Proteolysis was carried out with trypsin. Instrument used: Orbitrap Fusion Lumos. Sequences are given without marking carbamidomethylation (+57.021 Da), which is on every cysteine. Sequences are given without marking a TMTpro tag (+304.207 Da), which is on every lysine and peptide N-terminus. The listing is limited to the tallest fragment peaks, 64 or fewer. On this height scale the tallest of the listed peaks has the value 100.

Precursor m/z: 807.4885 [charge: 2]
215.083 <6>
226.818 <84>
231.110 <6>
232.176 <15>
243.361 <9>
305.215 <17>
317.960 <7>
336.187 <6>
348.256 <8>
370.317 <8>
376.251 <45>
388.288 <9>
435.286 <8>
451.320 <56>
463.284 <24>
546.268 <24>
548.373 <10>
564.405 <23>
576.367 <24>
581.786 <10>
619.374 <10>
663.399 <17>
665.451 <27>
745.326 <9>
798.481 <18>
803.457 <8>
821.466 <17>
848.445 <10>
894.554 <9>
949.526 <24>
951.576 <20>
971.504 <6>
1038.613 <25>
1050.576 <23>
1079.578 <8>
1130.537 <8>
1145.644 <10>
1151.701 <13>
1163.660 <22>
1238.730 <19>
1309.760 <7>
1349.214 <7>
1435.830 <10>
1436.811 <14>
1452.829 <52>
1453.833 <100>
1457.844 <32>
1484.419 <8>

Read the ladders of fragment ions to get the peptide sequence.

The precursor, m/z 807.4885 with charge state 2+, has neutral mass 1612.962 Da.

y ladder, read from the C-terminal end, beginning with water plus a proton (19.018):
y1 451.320: +432.302 = K(+304.21)
y2 564.405: +113.085 = L/I
y3 665.451: +101.046 = T
y5 894.554: +229.103 = a gap (could be Q + T, in either order)
y6 951.576: +57.022 = G
y7 1038.613: +87.037 = S
y8 1151.701: +113.088 = L/I
y9 1238.730: +87.029 = S
From: last y ion; to: whole peptide (MH+); difference: 375.24 = A with the terminal +304.21

Take a proton (1.007) as the start and read the b series from the N-terminus:
b1 376.251: +375.244 = A with the terminal +304.21
b2 463.284: +87.033 = S
b3 576.367: +113.083 = L/I
b4 663.399: +87.032 = S
b6 821.466: +158.067 = a gap (could be A + S, or G + T, in either order)
b7 949.526: +128.060 = Q
b8 1050.576: +101.050 = T
b9 1163.660: +113.084 = L/I
End of the b ladder to MH+ - H2O: 432.30 = K(+304.21)

Between the cleavages of b 821.466 and y 894.554, by the precursor mass: 101.04 = T

The peptide matched here is ASLSGTQTIK; its mass is calculated as 1612.965 Da. The steps do not tell L from I, so the letters chosen there are not shown by the ladders.

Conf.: 0.99
Annotation:
451.320,y(1)
376.251,b(1)
665.451,y(3)
1038.613,y(7)
576.367,b(3)
463.284,b(2)
949.526,b(7)
564.405,y(2)
1050.576,b(8)
1163.660,b(9)
951.576,y(6)
1238.730,y(9)
798.481,precursor-H2O++
821.466,b(6)
663.399,b(4)
305.215,tag ion
1151.701,y(8)
1145.644,b(9)-H2O
548.373,a(3)
894.554,y(5)
803.457,b(6)-H2O
435.286,a(2)
348.256,a(1)